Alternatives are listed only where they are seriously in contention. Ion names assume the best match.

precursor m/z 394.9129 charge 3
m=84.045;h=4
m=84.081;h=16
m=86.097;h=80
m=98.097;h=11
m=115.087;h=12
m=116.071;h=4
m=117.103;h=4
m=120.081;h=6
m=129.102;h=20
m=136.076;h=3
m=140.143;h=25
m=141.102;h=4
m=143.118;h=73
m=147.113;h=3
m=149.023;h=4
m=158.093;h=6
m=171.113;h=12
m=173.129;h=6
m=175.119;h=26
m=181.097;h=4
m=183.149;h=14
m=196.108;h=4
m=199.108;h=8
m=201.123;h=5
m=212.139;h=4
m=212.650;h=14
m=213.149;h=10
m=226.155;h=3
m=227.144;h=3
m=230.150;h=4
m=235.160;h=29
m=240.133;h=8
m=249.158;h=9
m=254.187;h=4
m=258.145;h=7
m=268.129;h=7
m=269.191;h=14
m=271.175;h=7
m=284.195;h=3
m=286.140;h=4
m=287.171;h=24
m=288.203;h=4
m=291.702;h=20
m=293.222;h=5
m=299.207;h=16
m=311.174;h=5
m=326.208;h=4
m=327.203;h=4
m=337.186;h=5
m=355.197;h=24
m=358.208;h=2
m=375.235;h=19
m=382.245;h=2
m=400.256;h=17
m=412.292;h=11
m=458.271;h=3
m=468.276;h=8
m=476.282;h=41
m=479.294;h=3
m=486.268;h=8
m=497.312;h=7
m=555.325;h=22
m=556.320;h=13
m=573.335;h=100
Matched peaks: 84.08 imm. K-NH3; 86.10 imm. L/I; 141.10 b2-H2O^2+; 143.12 a1; 158.09 y1-NH3; 171.11 b1; 173.13 internal-SL-CO; 175.12 y1; 181.10 internal-TP-H2O; 199.11 internal-TP; 201.12 internal-SL; 212.14 internal-KT-H2O; 230.15 internal-KT; 249.16 b4^2+; 268.13 internal-PTS-H2O; 271.18 y2-NH3; 286.14 internal-PTS; 287.17 y5^2+; 288.20 y2; 299.21 b2; 327.20 internal-KTP; 358.21 y3-NH3; 375.24 y3; 382.25 b3-H2O; 400.26 b3; 458.27 y4-H2O; 476.28 y4; 479.29 b4-H2O; 497.31 b4; 555.33 y5-H2O; 573.34 y5
Peptide: [Carbamidomethyl]-IKTPIPTSLR
Reliability: leaning
Other contenders: IK[Carbamidomethyl]TPIPTSLR [doubtful]
The fragments leave the site open.
Protein: Large ribosomal subunit protein uL14m (MRPL14, Q6P1L8) | Species: Homo sapiens | Precursor neutral mass: 1181.717 Da

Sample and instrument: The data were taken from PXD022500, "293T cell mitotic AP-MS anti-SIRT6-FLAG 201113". Source species: Homo sapiens. Conditions of this sample: strain: HEK293T; material: cells; treatment: paclitaxel (mitotic arrest); time: mitosis; medium: DMEM with 10% fetal bovine serum; extract: anti-FLAG immunoprecipitation, in-gel digest. Digested with trypsin. Mass spectrometer Q Exactive HF, fragmentation HCD.